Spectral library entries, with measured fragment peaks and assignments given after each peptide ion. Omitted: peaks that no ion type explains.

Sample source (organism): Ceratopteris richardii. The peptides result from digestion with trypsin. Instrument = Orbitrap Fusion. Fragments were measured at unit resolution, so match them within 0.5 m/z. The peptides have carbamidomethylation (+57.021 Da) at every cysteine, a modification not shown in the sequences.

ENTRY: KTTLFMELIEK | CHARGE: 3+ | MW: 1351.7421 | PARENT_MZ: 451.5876
276.05 (0.16) (y(2))
296.09 (0.28) (b(5)^2)
316.12 (0.12) (y(5)^2)
361.68 (0.37) (b(6)^2)
381.69 (0.82) (y(6)^2)
389.10 (0.49) (y(3))
390.16 (0.09) (y(3) iso1)
417.10 (0.11) (b(7)-H2O^2)
426.24 (0.64) (b(7)^2)
444.11 (0.94) (b(4))
445.13 (0.17) (b(4) iso1)
482.73 (0.31) (b(8)^2)
502.17 (0.42) (y(4))
503.15 (0.14) (y(4) iso1)
539.35 (0.20) (b(9)^2)
591.19 (1.00) (b(5))
592.19 (0.42) (b(5) iso1)
603.81 (0.35) (b(10)^2)
631.19 (0.93) (y(5))
632.12 (0.30) (y(5) iso1)
722.14 (0.15) (b(6))
762.21 (0.77) (y(6))
763.15 (0.29) (y(6) iso1)
851.23 (0.16) (b(7))
852.21 (0.08) (b(7) iso1)
How sure: high, 99%

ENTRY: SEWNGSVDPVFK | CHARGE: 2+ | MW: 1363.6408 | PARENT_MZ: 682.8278
403.08 (0.10) (b(3))
490.17 (0.34) (y(4))
491.12 (0.10) (y(4) iso1)
517.07 (0.12) (b(4))
556.97 (0.09) (b(5)-NH3)
574.88 (1.00) (y(10)^2)
605.19 (0.35) (y(5))
606.17 (0.11) (y(5) iso1)
660.88 (0.14) (b(6))
673.40 (0.72) (prec-H2O^2)
704.24 (0.23) (y(6))
705.27 (0.09) (y(6) iso1)
742.11 (0.09) (b(7)-H2O)
743.06 (0.10) (b(7)-NH3)
791.19 (0.17) (y(7))
792.19 (0.10) (y(7) iso1)
848.19 (0.45) (y(8))
849.18 (0.15) (y(8) iso1)
875.07 (0.20) (b(8))
876.09 (0.10) (b(8) iso1)
962.23 (0.30) (y(9))
963.20 (0.14) (y(9) iso1)
1148.32 (0.14) (y(10))
1149.29 (0.09) (y(10) iso1)
1218.19 (0.11) (b(11))
How sure: high, 99%

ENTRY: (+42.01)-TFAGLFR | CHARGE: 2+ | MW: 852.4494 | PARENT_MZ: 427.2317
273.00 (0.11) (b(2)-H2O)
291.03 (0.06) (b(2))
322.05 (0.14) (y(2))
344.09 (0.03) (b(3)-H2O)
355.69 (0.73) (y(6)^2)
361.99 (0.68) (b(3))
363.02 (0.11) (b(3) iso1)
418.17 (0.79) (prec-H2O^2)
435.11 (0.16) (y(3))
492.11 (1.00) (y(4))
493.09 (0.24) (y(4) iso1)
532.07 (0.19) (b(5))
533.01 (0.05) (b(5) iso1)
563.18 (0.24) (y(5))
564.14 (0.07) (y(5) iso1)
679.15 (0.06) (b(6))
710.20 (0.08) (y(6))
711.26 (0.04) (y(6) iso1)
How sure: high, 99%